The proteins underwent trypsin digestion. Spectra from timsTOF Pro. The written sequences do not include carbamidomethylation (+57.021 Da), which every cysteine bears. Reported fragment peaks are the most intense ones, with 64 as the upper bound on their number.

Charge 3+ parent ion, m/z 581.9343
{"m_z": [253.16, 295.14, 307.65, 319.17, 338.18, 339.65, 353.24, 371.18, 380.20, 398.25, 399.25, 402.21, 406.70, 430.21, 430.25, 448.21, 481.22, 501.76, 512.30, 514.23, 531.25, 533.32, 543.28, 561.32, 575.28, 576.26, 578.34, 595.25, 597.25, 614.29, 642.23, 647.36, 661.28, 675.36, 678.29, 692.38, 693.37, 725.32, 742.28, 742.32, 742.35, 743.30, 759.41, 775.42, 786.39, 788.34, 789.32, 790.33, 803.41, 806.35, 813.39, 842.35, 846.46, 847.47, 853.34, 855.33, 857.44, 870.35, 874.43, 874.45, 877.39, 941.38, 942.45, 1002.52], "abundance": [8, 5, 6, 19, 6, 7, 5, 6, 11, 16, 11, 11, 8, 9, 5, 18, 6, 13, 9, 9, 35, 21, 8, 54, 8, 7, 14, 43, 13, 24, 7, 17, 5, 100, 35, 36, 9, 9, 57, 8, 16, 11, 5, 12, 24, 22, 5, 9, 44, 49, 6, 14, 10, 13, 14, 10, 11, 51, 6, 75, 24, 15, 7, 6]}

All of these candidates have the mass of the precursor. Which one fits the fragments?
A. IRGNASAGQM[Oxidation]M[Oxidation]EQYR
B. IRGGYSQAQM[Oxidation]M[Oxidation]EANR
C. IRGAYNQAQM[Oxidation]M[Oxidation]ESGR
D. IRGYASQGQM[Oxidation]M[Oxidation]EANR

Choice C (IRGAYNQAQM[Oxidation]M[Oxidation]ESGR).

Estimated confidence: 99%
Fragment annotation: {"319.17": "y3 +SGR", "448.21": "y4 +E", "595.25": "y5 +M[Oxidation]", "742.28": "y6 +M[Oxidation]", "870.35": "y7 +Q", "941.38": "y8 +A", "398.25": "b4", "561.32": "b5 +Y", "675.36": "b6 +N", "338.18": "b6++", "803.41": "b7 +Q", "402.21": "b7++", "874.45": "b8 +A", "1002.52": "b9 +Q", "501.76": "b9++", "575.28": "b10++ +M[Oxidation]", "430.21": "y4-H2O", "531.25": "y5-CH4SO", "678.29": "y6-CH4SO", "806.35": "y7-CH4SO", "253.16": "b2-NH3", "786.39": "b7-NH3", "857.44": "b8-NH3", "533.32": "a5", "647.36": "a6", "775.42": "a7", "846.46": "a8", "576.26": "prec-NH3+++"}